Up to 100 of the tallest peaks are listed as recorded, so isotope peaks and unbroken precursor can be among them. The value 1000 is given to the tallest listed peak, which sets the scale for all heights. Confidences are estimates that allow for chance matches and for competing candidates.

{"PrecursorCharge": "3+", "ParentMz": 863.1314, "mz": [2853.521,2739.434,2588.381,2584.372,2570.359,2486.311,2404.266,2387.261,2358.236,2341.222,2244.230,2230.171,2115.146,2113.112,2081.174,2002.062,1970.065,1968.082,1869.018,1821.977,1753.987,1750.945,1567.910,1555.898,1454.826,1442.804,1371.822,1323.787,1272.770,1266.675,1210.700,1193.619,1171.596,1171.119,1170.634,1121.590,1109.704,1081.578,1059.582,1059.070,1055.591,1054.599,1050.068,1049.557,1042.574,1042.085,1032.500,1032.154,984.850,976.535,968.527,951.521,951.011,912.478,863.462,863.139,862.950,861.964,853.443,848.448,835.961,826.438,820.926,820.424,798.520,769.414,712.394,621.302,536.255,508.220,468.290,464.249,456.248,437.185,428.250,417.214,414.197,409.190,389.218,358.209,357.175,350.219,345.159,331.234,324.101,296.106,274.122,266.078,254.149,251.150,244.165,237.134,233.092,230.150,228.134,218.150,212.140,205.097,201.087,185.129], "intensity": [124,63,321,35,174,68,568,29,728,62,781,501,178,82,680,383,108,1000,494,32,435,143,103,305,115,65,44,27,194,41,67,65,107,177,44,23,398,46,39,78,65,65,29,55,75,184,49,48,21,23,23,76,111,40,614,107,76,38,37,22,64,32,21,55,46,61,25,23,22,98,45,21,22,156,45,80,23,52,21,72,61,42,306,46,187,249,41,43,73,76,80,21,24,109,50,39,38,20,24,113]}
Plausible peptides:
1) TKQDLTTEDIPRMITEIITNVR, probability 0.90
Modified residues: none | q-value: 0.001 | Protein: Vitellogenin (NEMVEDRAFT_v1g205229, A7S177) | Neutral mass: 2586.372 Da | Residues whose order the peaks leave open: T7-E8, P11-R22
Fragment matches: b2-H2O at 212.140 | b2 at 230.150 | internal-QDL at 357.175 | b3 at 358.209 | internal-ITNV at 428.250 | y14^2 at 835.961 | y16^2 at 951.011 | y16^2 M+1 at 951.521 | y18-NH3^2 at 1049.557 | y18-NH3^2 M+1 at 1050.068 | y12 at 1442.804 | y13 at 1555.898 | y17 at 2002.062 | y18 at 2115.146 | y19 at 2230.171 | y20-NH3 at 2341.222 | y20 at 2358.236 | y21 at 2486.311

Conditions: Organism: Nematostella vectensis. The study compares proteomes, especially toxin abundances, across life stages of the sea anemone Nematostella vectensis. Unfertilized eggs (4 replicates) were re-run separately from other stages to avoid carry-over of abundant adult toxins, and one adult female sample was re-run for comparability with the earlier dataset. Enzyme used for proteolysis: trypsin. The mass spectrometer was Q Exactive. Fragment peaks have been charge-reduced to 1+ wherever their charge could be determined.